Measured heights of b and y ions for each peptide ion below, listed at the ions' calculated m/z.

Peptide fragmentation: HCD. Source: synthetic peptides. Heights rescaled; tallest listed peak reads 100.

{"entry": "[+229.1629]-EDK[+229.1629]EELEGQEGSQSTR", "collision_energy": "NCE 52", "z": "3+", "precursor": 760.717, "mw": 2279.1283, "mzs": [175.119,276.167,359.213,363.199,416.252,474.240,480.774,491.257,545.295,578.289,601.837,635.311,666.358,694.869,758.898,764.353,831.498,892.412,949.433,960.540,1078.476,1089.583,1191.560], "intensities": [80,16,39,16,7,100,23,33,49,6,13,28,12,8,3,6,2,2,12,3,3,3,3], "assignment": ["y(1)","y(2)","b(1)","y(3)","b(3)++","b(2)","b(4)++","y(4)","b(5)++","y(5)","b(6)++","y(6)","b(7)++","b(8)++","b(9)++","y(7)","b(3)","y(8)","y(9)","b(4)","y(10)","b(5)","y(11)"]}

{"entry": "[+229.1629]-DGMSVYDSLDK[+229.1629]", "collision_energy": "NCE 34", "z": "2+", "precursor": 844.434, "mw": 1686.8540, "mzs": [345.197,376.276,402.219,491.303,533.259,604.387,620.291,691.419,719.360,806.446,882.423,969.509,997.450,1068.578,1084.482,1155.609,1197.566,1286.650,1312.593,1343.671], "intensities": [32,100,15,17,21,5,31,64,25,18,15,22,59,7,7,15,7,3,39,14], "assignment": ["b(1)","y(1)","b(2)","y(2)","b(3)","y(3)","b(4)","y(4)","b(5)","y(5)","b(6)","y(6)","b(7)","y(7)","b(8)","y(8)","b(9)","y(9)","b(10)","y(10)"]}

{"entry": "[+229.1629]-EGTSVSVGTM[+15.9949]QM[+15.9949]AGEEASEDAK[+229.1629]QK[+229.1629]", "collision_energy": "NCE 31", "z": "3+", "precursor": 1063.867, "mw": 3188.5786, "mzs": [359.213,376.276,466.818,504.334,517.282,524.332,604.314,632.369,667.888,703.382,732.409,790.414,825.441,860.960,889.483,932.629,946.504,1047.552,1151.059,1194.587,1244.109,1263.731,1334.768,1463.811], "intensities": [17,17,100,8,8,17,17,8,25,33,17,25,17,17,42,8,8,8,17,8,8,17,17,8], "assignment": ["b(1)","y(1)","y(4)++","y(2)","b(3)","y(5)++","b(4)","y(7)++","y(8)++","b(5)","y(9)++","b(6)","y(11)++","y(12)++","b(7)","y(4)","b(8)","b(9)","y(17)++","b(10)","y(19)++","y(7)","y(8)","y(9)"]}

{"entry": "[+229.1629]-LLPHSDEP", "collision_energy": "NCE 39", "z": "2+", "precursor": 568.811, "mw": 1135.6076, "mzs": [116.071,343.254,345.729,389.245,446.758,456.338,511.279,553.391,584.231,681.284,690.450,892.509], "intensities": [12,26,30,19,76,100,19,19,2,1,9,3], "assignment": ["y(1)","b(1)","b(4)++","b(5)++","b(6)++","b(2)","b(7)++","b(3)","y(5)","y(6)","b(4)","b(6)"]}

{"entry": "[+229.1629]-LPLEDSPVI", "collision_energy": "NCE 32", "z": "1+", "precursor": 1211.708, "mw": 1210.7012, "mzs": [328.223,343.254,415.255,440.307,553.391,682.434,797.461,869.461,884.493,981.545,1080.614], "intensities": [11,100,4,11,20,23,97,30,45,6,15], "assignment": ["y(3)","b(1)","y(4)","b(2)","b(3)","b(4)","b(5)","y(8)","b(6)","b(7)","b(8)"]}

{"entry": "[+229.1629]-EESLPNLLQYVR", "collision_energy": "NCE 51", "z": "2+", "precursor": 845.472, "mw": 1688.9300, "mzs": [175.119,274.187,359.213,437.251,488.255,565.309,575.287,678.393,688.371,785.424,791.477,899.467,1002.573,1012.551], "intensities": [51,8,51,6,73,4,100,3,70,5,2,29,4,2], "assignment": ["y(1)","y(2)","b(1)","y(3)","b(2)","y(4)","b(3)","y(5)","b(4)","b(5)","y(6)","b(6)","y(8)","b(7)"]}

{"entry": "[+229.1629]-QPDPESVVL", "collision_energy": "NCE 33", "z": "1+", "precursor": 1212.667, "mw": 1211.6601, "mzs": [330.239,358.229,455.282,570.308,643.366,796.404,855.446,883.436,982.504,1081.573], "intensities": [15,55,3,100,5,9,8,13,12,9], "assignment": ["y(3)","b(1)","b(2)","b(3)","y(6)","b(5)","y(8)","b(6)","b(7)","b(8)"]}

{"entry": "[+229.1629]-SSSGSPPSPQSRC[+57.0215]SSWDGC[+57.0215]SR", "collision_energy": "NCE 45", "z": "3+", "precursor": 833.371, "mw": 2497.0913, "mzs": [175.119,262.151,317.202,404.234,422.182,479.203,491.266,548.288,594.230,635.320,732.373,780.309,867.341,916.457,954.373,1010.455,1114.404,1141.569], "intensities": [32,10,13,13,3,100,13,32,6,76,4,5,8,8,8,4,9,3], "assignment": ["y(1)","y(2)","b(1)","b(2)","y(3)","y(4)","b(3)","b(4)","y(5)","b(5)","b(6)","y(6)","y(7)","b(8)","y(8)","b(17)++","y(9)","b(10)"]}

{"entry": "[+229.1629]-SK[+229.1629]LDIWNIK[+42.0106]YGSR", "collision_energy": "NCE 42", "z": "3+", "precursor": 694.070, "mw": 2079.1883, "mzs": [175.119,262.151,317.202,319.172,337.734,394.276,451.789,482.236,508.331,601.371,652.341,658.392,674.460,714.934,765.425,879.468,882.504,902.571,953.546,1015.655,1065.548,1178.632,1293.659,1315.777,1406.743], "intensities": [12,2,4,5,5,4,100,10,13,8,10,26,2,5,6,11,2,9,3,3,7,11,2,2,2], "assignment": ["y(1)","y(2)","b(1)","y(3)","b(2)++","b(3)++","b(4)++","y(4)","b(5)++","b(6)++","y(5)","b(7)++","b(2)","b(8)++","y(6)","y(7)","y(12)++","b(4)","b(12)++","b(5)","y(8)","y(9)","y(10)","b(7)","y(11)"]}

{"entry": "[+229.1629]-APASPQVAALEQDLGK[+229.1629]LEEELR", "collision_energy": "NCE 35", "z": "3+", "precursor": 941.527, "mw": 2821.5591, "mzs": [175.119,288.203,301.207,398.260,417.246,469.297,546.288,556.329,601.851,658.393,675.331,715.906,779.936,781.441,788.415,844.457,880.509,900.999,936.517,951.546,972.036,1018.083,1021.570,1022.583,1074.625,1085.599,1134.126,1135.667,1139.146,1145.673,1177.642,1202.694,1203.668,1213.160,1261.687,1264.710,1268.189,1315.778,1324.731,1430.805,1507.795,1558.864,1687.906,1800.990,1872.028,1943.065], "intensities": [26,40,100,4,13,17,21,65,8,73,9,8,20,33,12,11,16,9,22,15,19,11,12,21,5,4,45,11,12,3,14,19,14,7,90,10,17,28,13,14,17,13,18,12,11,10], "assignment": ["y(1)","y(2)","b(1)","b(2)","y(3)","b(3)","y(4)","b(4)","y(8)++","y(9)++","y(5)","y(10)++","y(11)++","b(6)","y(6)","y(12)++","b(7)","y(13)++","y(14)++","b(8)","y(15)++","b(16)++","y(16)++","b(9)","b(17)++","y(17)++","y(18)++","b(10)","b(18)++","y(7)","y(19)++","y(8)","b(19)++","y(20)++","y(21)++","b(11)","b(20)++","y(9)","b(21)++","y(10)","b(13)","y(11)","y(12)","y(13)","y(14)","y(15)"]}

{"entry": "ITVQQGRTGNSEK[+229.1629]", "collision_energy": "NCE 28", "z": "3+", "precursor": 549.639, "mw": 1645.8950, "mzs": [215.139,376.276,442.266,471.262,505.318,528.283,539.296,570.325,592.350,603.325,667.355,716.889,767.413], "intensities": [29,9,3,2,4,4,51,2,4,73,100,98,47], "assignment": ["b(2)","y(1)","b(4)","b(9)++","y(2)","b(10)++","y(8)++","b(5)","y(3)","y(9)++","y(10)++","y(11)++","y(12)++"]}

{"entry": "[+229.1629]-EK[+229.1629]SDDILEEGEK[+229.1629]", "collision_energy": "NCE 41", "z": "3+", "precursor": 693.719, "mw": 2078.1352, "mzs": [359.213,376.276,402.255,459.768,505.318,517.282,562.340,573.824,630.366,691.382,694.887,716.471,759.409,820.425,918.530,933.509,1033.557,1046.593,1146.641,1161.620,1259.725,1363.679], "intensities": [5,16,1,18,4,100,16,12,8,11,4,1,1,10,3,6,14,3,2,3,1,1], "assignment": ["b(1)","y(1)","b(3)++","b(4)++","y(2)","b(5)++","y(3)","b(6)++","b(7)++","y(4)","b(8)++","b(2)","b(9)++","y(5)","b(4)","y(6)","b(5)","y(7)","b(6)","y(8)","b(7)","y(10)"]}